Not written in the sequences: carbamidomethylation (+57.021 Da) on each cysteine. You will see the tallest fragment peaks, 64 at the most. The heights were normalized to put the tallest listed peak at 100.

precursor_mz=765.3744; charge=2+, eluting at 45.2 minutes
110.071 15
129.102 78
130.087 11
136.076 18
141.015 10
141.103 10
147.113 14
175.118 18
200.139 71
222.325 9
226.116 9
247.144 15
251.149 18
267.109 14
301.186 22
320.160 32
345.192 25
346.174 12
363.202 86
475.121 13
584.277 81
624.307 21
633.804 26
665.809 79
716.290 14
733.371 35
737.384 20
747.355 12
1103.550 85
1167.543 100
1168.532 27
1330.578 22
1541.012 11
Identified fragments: 1167.543 y11, 363.202 b3, 1103.550 y11-CH4SO, 584.277 y11++, 665.809 y12++, 200.139 b2, 733.371 parent-CH4SO++, 633.804 y12-CH4SO++, 345.192 b3-H2O, 624.307 y6, 737.384 y7, 175.118 y1, 136.076 imm(Y), 346.174 b3-NH3
Proposed peptide: AKYPAM[Oxidation]DISYAAGR
Posterior probability: 0.90
Calculated monoisotopic mass: 1528.7344 Da
Mass error: -0.1 ppm
Share of listed intensity explained: 66%
Measured neutral mass: 1528.734 Da

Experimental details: The sample material stems from Marchantia polymorpha. The digestion used trypsin. Which instrument and fragmentation? Q Exactive Plus and HCD.